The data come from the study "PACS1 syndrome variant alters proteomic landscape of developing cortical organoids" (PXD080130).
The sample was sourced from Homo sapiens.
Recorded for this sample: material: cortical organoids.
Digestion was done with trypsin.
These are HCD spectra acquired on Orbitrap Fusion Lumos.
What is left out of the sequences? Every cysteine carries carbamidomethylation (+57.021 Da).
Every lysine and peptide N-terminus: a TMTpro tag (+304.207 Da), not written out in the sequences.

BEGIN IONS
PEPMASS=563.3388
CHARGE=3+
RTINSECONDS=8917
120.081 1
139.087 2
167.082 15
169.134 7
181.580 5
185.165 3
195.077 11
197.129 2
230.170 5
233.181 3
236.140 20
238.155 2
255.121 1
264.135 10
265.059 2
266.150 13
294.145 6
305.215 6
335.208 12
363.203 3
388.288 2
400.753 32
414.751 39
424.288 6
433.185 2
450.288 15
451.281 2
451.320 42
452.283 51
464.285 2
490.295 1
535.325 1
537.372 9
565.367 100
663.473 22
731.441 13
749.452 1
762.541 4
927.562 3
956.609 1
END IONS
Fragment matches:
451.320: y1 +K
663.473: y3 +VI
762.541: y4 +V
452.283: b1 +F
565.367: b2 +L
731.441: b4-H3PO4
927.562: b6-H3PO4
424.288: a1
537.372: a2
169.134: int. PV-CO
197.129: int. PV
265.059: int. PS[+79.9663]
120.081: imm F
305.215: intact tag
Candidate: FLPS[+79.9663]PVVIK
P(correct): 0.99
Next best: none
Modified residues: phosphorylation on S4
Molecular formula: C66[13C]14H133N12[15N]4O20P
Theoretical neutral mass: 1686.9971 Da
Share of listed intensity explained: 56%
From protein: Cullin-3 (CUL3, Q13618)
Position in protein: 734-742
Taxon: Homo sapiens
Precursor neutral mass: 1686.995 Da
Order taken from the database: P3-P5, V7-I8